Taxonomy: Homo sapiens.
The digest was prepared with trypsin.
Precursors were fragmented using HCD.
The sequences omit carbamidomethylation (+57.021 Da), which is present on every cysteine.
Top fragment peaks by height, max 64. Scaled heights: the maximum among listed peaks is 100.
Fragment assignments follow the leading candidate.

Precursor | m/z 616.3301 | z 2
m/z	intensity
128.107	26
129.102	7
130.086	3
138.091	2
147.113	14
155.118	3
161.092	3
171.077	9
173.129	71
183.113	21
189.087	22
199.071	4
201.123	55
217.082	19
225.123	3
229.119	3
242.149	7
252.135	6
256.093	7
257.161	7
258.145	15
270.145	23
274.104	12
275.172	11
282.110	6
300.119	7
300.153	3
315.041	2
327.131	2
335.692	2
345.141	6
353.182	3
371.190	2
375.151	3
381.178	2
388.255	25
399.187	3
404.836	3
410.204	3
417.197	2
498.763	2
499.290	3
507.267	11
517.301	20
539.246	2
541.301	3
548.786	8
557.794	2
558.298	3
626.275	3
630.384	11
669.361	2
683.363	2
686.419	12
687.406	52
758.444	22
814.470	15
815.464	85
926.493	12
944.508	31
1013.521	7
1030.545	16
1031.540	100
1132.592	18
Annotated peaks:
y1	147.113
y2	275.172
y3	388.255
y4	517.301
y5	630.384
y6	687.406
y7	758.444
y8	815.464
y9	944.508
y10	1031.540
y11	1132.592
b2	201.123
b4	417.197
y1-H2O	129.102
y1-NH3	130.086
y2-H2O	257.161
y2-NH3	258.145
y4-H2O	499.290
y6-NH3++	335.692
y9-H2O	926.493
y10-H2O	1013.521
y10-H2O++	507.267
y11-H2O++	557.794
b2-H2O	183.113
b3-H2O	270.145
b4-H2O	399.187
a2	173.129
int(TS-CO)	161.092
int(TS-H2O)	171.077
int(TS)	189.087
int(SE-H2O)	199.071
int(SE)	217.082
int(LQ)	242.149
int(SEG-H2O)	256.093
int(SEG)	274.104
int(SEGA)	345.141
int(TSEG)	375.151
y11-H2O++ 13C	558.298
Top candidate: VTSEGAGLQ[+0.9840]LQK (99%)
PTMs: deamidation on Q9
Taxon: Homo sapiens